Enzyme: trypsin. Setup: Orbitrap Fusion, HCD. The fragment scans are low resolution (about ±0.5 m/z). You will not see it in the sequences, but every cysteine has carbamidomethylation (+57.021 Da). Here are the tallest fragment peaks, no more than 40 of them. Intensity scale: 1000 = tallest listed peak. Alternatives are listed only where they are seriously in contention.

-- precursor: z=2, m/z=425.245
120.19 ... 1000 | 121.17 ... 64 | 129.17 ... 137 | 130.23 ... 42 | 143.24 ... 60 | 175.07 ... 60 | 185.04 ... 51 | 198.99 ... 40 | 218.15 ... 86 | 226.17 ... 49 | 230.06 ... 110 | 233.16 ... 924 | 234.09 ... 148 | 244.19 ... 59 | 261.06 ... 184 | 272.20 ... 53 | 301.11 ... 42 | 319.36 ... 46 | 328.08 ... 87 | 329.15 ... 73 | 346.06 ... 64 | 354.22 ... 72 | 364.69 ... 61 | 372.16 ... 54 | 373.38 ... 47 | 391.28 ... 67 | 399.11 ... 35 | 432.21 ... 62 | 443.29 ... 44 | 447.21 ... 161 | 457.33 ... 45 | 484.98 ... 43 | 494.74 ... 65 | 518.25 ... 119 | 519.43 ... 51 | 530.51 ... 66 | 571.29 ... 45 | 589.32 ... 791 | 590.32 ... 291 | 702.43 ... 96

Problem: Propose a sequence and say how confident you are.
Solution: FLAATQAK
Chance of being right: 99%
Other possibilities: none

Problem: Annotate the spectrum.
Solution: 129.17 y1-18, 218.15 y2, 233.16 a2, 261.06 b2, 328.08 y3-18, 346.06 y3, 447.21 y4, 518.25 y5, 519.43 y5+i, 571.29 y6-18, 589.32 y6, 590.32 y6+i, 702.43 y7

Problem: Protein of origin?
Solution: Amylo-alpha-1,6-glucosidase (KEC54_09320, A0AAX3WLM8), residues 381 to 388; it is shared, with other genes numbering 2.